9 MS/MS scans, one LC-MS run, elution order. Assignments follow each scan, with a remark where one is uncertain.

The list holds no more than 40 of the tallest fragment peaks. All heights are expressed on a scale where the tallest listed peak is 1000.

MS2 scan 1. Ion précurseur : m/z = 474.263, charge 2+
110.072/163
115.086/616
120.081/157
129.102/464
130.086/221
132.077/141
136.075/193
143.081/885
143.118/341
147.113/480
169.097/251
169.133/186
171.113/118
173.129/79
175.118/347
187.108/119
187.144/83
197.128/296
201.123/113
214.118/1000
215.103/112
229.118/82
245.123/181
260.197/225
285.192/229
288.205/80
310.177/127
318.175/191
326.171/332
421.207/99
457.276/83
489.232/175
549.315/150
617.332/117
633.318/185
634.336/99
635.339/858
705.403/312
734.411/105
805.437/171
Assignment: no confident match

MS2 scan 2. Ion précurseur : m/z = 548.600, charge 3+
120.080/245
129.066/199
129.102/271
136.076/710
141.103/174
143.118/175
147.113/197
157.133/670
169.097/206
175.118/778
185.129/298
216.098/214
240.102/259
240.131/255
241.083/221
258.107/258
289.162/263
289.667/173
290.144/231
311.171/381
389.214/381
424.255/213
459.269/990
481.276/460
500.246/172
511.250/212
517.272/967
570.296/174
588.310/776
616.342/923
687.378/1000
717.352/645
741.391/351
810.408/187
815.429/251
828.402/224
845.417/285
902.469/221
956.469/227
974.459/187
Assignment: AIEQS(fo)IEQEEGLNR (70%)
Assigned peaks: 157.133 = a2 | 175.118 = y1 | 185.129 = b2 | 289.162 = y2 | 459.269 = y4 | 570.296 = y5-H2O | 588.310 = y5 | 717.352 = y6 | 845.417 = y7 | 974.459 = y8

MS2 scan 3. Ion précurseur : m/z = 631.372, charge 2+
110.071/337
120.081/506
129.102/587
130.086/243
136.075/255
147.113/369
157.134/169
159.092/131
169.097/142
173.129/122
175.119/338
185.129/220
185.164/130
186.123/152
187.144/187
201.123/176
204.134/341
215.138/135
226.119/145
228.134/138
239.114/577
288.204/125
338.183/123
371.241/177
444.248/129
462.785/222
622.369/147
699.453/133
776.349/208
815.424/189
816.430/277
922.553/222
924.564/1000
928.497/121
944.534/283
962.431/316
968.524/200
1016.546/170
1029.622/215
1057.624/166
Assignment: RYGLIGLNGIGK at M+1 (55%)
Assigned peaks: 129.102 = y1-H2O | 130.086 = y1-NH3 | 136.075 = imm Y | 147.113 = y1 | 186.123 = y2-H2O | 204.134 = y2 | 228.134 = internal-GIG | 462.785 = y10-NH3(2+) | 622.369 = precursor-NH3(2+) | 924.564 = y10-NH3 | 944.534 = b9 | 1029.622 = a10 | 1057.624 = b10

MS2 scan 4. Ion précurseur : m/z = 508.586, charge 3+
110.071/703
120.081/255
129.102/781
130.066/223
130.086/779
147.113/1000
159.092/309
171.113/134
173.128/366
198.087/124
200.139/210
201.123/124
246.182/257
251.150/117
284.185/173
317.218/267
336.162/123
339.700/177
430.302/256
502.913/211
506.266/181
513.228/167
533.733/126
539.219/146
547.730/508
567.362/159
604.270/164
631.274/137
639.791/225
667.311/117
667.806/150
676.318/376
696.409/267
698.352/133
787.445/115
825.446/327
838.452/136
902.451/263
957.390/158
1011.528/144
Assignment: SLT(-h2o)NDWEEHLAVK (60%); or SLTND(-h2o)WEEHLAVK (25%)
Too few site-determining ions to place the modification firmly.
Assigned peaks for the leading candidate: 110.071 = imm H | 129.102 = y1-H2O | 130.086 = y1-NH3 | 147.113 = y1 | 159.092 = imm W | 171.113 = internal-AV | 173.128 = a2 | 198.087 = internal-T(-h2o)N | 201.123 = b2 | 246.182 = y2 | 251.150 = internal-HL | 284.185 = y5(2+) | 317.218 = y3 | 339.700 = y6-H2O(2+) | 430.302 = y4 | 502.913 = precursor-NH3(3+) | 506.266 = y8(2+) | 513.228 = b5 | 539.219 = b9-NH3(2+) | 547.730 = b9(2+) | 567.362 = y5 | 604.270 = b10(2+) | 631.274 = b11-NH3(2+) | 639.791 = b11(2+) | 696.409 = y6 | 825.446 = y7 | 957.390 = b8 | 1011.528 = y8

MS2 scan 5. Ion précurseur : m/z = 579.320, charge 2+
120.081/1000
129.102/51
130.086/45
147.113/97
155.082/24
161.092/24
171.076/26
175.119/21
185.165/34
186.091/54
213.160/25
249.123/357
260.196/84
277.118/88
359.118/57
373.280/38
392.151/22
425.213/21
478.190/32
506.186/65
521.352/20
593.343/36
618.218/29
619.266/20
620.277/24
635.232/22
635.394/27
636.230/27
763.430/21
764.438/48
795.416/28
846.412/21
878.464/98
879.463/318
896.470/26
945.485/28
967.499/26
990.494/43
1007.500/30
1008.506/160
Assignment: unassigned

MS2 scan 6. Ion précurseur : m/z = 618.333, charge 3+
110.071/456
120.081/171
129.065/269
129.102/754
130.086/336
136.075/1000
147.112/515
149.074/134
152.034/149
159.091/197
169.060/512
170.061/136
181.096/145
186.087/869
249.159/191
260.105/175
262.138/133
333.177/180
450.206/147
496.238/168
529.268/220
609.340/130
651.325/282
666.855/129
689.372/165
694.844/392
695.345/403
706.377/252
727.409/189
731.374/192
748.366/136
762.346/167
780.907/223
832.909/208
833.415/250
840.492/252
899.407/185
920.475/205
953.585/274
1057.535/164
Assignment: TTRAPSLLLHMSSFYK at M+1 (90%)
Assigned peaks: 110.071 = imm H | 120.081 = imm F | 129.102 = y1-H2O | 130.086 = y1-NH3 | 136.075 = imm Y | 147.112 = y1 | 450.206 = y7(2+) | 689.372 = b13-H2O(2+) | 727.409 = b7 | 762.346 = y6 | 840.492 = b8 | 899.407 = y7

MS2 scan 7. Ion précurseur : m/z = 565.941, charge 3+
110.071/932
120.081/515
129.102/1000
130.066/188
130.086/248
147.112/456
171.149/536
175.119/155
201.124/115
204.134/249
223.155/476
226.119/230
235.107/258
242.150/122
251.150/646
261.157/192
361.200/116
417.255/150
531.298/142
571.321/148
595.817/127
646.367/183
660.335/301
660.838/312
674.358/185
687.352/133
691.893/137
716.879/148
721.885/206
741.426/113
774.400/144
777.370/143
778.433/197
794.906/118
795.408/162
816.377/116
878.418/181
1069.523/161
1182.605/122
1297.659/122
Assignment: DFNSIIQTCSGNIQR (80%); or IHSVGNLHEC(cam)GKC(cam)GK (5%)
The evidence is split between these peptides.
Assigned peaks for the leading candidate: 120.081 = imm F | 175.119 = y1 | 235.107 = a2 | 660.335 = y12(2+) | 660.838 = y12(2+) iso1 | 674.358 = y6 | 777.370 = y7 | 878.418 = y8

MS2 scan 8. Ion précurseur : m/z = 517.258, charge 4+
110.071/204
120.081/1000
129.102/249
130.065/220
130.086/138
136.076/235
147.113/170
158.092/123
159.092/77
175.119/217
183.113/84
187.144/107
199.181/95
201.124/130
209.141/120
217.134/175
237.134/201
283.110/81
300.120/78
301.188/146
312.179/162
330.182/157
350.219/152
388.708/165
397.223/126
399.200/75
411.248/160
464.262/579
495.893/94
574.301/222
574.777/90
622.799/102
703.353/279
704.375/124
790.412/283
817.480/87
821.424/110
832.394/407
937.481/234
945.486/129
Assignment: unidentified

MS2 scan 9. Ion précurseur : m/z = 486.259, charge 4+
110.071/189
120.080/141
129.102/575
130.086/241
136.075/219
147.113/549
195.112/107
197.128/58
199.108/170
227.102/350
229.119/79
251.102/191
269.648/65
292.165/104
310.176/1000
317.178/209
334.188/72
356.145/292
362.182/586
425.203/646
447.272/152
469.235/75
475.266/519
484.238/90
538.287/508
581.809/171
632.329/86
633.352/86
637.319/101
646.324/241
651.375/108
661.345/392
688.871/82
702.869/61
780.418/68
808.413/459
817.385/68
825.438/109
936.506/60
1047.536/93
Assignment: (pyro)-EIHLWFKPEELIDYK (65%)
Assigned peaks: 110.071 = imm H | 120.080 = imm F | 129.102 = y1-H2O | 130.086 = y1-NH3 | 136.075 = imm Y | 147.113 = y1 | 197.128 = a2 | 199.108 = internal-PE-CO | 227.102 = internal-PE | 229.119 = internal-ID | 269.648 = y4(2+) | 292.165 = y2-H2O | 310.176 = y2 | 334.188 = a3 | 356.145 = internal-PEE | 362.182 = b3 | 425.203 = y3 | 447.272 = a4 | 475.266 = b4 | 484.238 = internal-KPEE | 538.287 = y4 | 581.809 = b9(2+) | 632.329 = y10-H2O(2+) | 633.352 = a5 | 637.319 = b10-H2O(2+) | 646.324 = b10(2+) | 651.375 = y5 | 661.345 = b5 | 702.869 = b11(2+) | 780.418 = y6 | 808.413 = b6 | 936.506 = b7

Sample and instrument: The study's record names Homo sapiens and Mus musculus. Conditions of this sample: strain: C57BL/6; material: cerebellum; genotype: Sacs knockout; extract: whole tissue lysate (8 M urea); method: Orbitrap Exploris 480. The sample was digested using trypsin. These are HCD spectra.